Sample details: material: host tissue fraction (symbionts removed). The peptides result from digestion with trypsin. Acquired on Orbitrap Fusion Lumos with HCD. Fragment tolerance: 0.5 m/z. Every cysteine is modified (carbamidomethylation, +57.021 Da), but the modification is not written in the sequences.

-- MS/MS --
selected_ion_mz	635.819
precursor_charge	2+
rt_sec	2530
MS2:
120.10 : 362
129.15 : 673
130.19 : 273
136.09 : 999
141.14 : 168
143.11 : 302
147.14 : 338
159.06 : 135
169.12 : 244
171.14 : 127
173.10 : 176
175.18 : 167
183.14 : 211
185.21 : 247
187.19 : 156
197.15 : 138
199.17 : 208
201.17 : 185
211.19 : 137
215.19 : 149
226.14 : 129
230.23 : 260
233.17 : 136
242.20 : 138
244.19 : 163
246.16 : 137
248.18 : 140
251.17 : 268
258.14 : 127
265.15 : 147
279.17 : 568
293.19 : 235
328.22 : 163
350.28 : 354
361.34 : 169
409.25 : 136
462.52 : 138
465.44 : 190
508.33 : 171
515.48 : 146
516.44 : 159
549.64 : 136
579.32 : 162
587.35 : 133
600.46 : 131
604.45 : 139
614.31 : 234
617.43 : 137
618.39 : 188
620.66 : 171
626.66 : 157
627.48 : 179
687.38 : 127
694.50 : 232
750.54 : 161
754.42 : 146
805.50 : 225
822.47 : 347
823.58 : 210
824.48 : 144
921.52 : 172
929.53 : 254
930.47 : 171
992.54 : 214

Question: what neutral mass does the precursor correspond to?
1269.623 Da = 2 × (m/z − 1.00728).

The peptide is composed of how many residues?
It has 11 residues.

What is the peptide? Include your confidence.
YDAVQDAFITK, 99%

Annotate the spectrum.
129.15 is y1-H2O | 279.17 is b2 | 120.10 is F immonium | 350.28 is b3 | 822.47 is y7 | 147.14 is y1 | 251.17 is a2 | 230.23 is y2-H2O | 694.50 is y6 | 805.50 is y7-NH3 | 992.54 is y9 | 823.58 is y7 M+1 | 921.52 is y8 | 508.33 is y4 | 361.34 is y3 | 579.32 is y5 | 248.18 is y2